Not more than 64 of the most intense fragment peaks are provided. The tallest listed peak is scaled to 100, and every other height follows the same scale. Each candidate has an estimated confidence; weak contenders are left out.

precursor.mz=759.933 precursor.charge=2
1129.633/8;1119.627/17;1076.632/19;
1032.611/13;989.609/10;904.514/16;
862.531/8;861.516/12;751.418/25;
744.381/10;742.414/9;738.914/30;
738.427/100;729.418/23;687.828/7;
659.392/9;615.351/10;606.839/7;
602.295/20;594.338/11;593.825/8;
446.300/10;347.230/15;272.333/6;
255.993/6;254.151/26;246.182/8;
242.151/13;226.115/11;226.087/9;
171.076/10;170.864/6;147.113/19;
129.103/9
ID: GTIQSKETGK[Carbamyl]VTVK
Posterior probability: 85%
Formula: C64H115N19O23 | Intensity explained: 29% | Cleavages seen: 6 of 13 | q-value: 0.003 | Source protein: Myosin-4-like (LOC110075059, A0ABM5FM93) | Neutral mass: 1517.851 Da | Residues whose order the peaks leave open: G1-S5, E7-K10
Matched peaks:
147.11 y1 +K
246.18 y2 +V
347.23 y3 +T
446.30 y4 +V
904.51 y8
1032.61 y9 +K
615.35 b6
129.10 y1-H2O
254.15 b3-H2O
751.42 prec-NH3^2

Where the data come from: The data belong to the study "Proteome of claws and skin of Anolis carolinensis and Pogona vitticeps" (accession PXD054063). Species listed for the study: Anolis carolinensis and Pogona vitticeps. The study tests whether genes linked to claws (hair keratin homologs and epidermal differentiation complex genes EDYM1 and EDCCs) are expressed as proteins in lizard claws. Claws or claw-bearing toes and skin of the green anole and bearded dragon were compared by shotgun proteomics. Sample details: material: back skin. Digestion: trypsin. Acquired on Orbitrap Exploris 480 with HCD.